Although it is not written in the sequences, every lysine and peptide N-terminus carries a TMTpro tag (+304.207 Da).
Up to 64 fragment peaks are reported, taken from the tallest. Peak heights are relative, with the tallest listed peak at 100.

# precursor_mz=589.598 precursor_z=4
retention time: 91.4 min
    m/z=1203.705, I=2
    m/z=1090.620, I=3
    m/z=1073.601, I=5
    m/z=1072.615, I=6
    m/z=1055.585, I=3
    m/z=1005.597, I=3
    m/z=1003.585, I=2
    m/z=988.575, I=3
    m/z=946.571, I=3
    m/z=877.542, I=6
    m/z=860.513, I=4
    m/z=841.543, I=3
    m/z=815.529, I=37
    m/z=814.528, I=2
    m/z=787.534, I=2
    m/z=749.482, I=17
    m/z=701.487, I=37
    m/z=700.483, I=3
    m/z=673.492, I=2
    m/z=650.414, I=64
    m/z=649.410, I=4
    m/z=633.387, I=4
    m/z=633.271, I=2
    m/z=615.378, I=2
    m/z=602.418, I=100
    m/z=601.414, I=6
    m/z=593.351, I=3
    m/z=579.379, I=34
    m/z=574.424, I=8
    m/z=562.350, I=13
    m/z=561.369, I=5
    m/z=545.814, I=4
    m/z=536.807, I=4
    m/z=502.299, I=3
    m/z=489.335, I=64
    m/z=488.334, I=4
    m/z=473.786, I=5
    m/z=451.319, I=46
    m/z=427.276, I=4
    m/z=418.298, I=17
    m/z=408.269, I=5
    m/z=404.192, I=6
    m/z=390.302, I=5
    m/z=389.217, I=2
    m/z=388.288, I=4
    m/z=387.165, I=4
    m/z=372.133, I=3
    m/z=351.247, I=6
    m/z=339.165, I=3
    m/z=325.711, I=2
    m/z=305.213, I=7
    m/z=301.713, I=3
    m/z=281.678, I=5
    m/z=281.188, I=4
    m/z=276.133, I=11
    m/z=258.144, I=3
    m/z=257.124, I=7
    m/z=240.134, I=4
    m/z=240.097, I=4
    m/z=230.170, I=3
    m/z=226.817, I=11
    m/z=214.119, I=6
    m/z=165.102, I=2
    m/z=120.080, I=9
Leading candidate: IAIVNMGSLFQQVAQK, confident, 99%
Formula: C94[13C]14H181N23[15N]4O28S
Theoretical neutral mass: 2354.3641 Da
Bonds covered: 15 of 15
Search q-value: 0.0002
Precursor neutral mass: 2354.363 Da
Residues the ladder does not order: none
Assignments: b(3)+ 602.42, y(3)+ 650.41, b(2)+ 489.34, y(1)+ 451.32, b(5)+ 815.53, b(4)+ 701.49, y(2)+ 579.38, y(4)+ 749.48, b(1)+ 418.30, y(2)-NH3+ 562.35, FQ internal 276.13, imm(F) 120.08, a(3)+ 574.42, tag ion 305.21, QQ internal 257.12, y(5)+ 877.54, b(8)-H2O+ 1072.62, VN internal 214.12, FQQ internal 404.19, y(2)-NH3++ 281.68, y(2)-H2O+ 561.37, a(1)+ 390.30, b(8)-NH3+ 1073.60, GSL-H2O internal 240.13, y(5)-NH3+ 860.51, GSL internal 258.14, y(6)+ 1005.60, b(8)+ 1090.62, y(6)-NH3+ 988.58, b(6)+ 946.57, y(3)++ 325.71, LFQ internal 389.22, a(4)+ 673.49, a(5)+ 787.53, b(7)+ 1003.59, b(9)+ 1203.71

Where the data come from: The sample was digested using trypsin. Acquisition was done on Orbitrap Fusion Lumos.